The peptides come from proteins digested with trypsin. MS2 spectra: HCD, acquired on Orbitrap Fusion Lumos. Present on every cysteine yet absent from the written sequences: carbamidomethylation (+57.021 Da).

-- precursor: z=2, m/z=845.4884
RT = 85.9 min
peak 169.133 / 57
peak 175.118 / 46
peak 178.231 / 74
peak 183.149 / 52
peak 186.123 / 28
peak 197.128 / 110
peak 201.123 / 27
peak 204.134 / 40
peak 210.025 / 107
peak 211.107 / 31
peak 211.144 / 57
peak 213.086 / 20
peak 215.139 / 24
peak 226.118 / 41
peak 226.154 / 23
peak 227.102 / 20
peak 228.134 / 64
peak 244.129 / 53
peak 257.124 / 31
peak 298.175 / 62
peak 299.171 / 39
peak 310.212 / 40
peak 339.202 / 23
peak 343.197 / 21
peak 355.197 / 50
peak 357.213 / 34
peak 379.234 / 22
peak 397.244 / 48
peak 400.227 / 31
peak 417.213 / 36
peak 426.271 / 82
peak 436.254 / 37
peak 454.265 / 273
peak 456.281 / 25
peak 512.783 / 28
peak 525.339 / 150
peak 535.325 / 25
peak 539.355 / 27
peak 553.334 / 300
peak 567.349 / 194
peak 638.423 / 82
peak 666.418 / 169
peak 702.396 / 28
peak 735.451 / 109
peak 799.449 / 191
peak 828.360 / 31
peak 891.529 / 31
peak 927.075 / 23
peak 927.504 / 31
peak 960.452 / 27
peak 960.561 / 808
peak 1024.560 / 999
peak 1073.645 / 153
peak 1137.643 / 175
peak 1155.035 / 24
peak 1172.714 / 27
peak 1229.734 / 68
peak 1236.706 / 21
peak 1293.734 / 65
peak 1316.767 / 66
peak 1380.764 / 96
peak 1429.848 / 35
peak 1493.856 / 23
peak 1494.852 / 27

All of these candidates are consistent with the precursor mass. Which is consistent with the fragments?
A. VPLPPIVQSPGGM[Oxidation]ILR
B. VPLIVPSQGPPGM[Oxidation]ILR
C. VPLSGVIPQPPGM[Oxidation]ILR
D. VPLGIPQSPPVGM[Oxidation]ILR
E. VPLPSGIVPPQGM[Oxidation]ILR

Candidate C, VPLSGVIPQPPGM[Oxidation]ILR. In terms of matched b and y ions, the counts are 5 for A, 8 for B, 18 for C, 5 for D and 6 for E.

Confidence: almost certain, 98%
Peaks accounted for:
a2 169.133
y1 175.118
int. PL-CO 183.149
b2 197.128
int. LS 201.123
int. PL 211.144
int. PQ 226.118
int. SGV 244.129
int. PLS 298.175
b3 310.212
int. IPQ 339.202
int. PLSG 355.197
int. LSGV 357.213
b4-H2O 379.234
b4 397.244
a5 426.271
b5-H2O 436.254
b5 454.265
y9(2+) 512.783
a6 525.339
b6-H2O 535.325
b6 553.334
int. PLSGVI 567.349
a7 638.423
b7 666.418
y6 702.396
y7-CH4SO 735.451
y7 799.449
b9 891.529
y8 927.504
y9-CH4SO 960.561
y9 1024.560
y10-CH4SO 1073.645
y10 1137.643
y11-CH4SO 1172.714
y12-CH4SO 1229.734
y11 1236.706
y12 1293.734
y13-CH4SO 1316.767
y13 1380.764
y14-CH4SO 1429.848
y14 1493.856
y14 13C 1494.852